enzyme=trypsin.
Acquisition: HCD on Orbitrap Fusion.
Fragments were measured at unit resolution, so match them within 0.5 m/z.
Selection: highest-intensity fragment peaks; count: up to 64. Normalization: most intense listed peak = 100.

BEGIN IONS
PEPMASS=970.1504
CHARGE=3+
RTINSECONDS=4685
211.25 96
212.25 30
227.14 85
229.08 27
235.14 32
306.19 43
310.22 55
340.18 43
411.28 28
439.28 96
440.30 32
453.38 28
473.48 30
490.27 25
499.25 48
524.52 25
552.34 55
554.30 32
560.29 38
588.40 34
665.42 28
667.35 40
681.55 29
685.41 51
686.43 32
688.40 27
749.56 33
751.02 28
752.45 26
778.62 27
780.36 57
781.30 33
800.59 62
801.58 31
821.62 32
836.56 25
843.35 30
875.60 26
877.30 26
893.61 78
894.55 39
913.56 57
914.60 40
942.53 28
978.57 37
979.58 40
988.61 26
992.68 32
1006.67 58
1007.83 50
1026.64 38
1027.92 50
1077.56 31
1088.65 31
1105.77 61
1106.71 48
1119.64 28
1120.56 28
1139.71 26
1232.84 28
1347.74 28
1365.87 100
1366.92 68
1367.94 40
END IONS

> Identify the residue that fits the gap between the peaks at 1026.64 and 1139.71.
Here the gap is 113.07, a match for leucine or isoleucine (L/I) with its residue mass of 113.08.

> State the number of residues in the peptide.
27 amino acid residues.

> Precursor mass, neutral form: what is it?
2907.429 Da, i.e. (m/z − 1.00728) × 3.

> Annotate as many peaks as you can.
mz,ion
1365.87,y12
893.61,b9
1366.92,y12+i
800.59,y7
1105.77,b11
1006.67,b10
913.56,y8
685.41,y6
1106.71,b11+i
499.25,y4
306.19,b3
914.60,y8+i
894.55,b9+i
1026.64,y9
749.56,b7
235.14,b2
801.58,y7+i
1347.74,y12-H2O
875.60,b9-H2O
1139.71,y10
988.61,b10-H2O
836.56,b8

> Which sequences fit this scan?
  YAAISQDSGLVPIVEPEILLDGEHDID: 0.99

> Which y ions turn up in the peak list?
y4, y6, y7, y8, y9, y10 and y12.

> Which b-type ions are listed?
b2, b3, b7, b8, b9, b10 and b11.

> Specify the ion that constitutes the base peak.
Peak at m/z 1365.87, assigned y12: the last 12 residues (PEILLDGEHDID), charge 1+.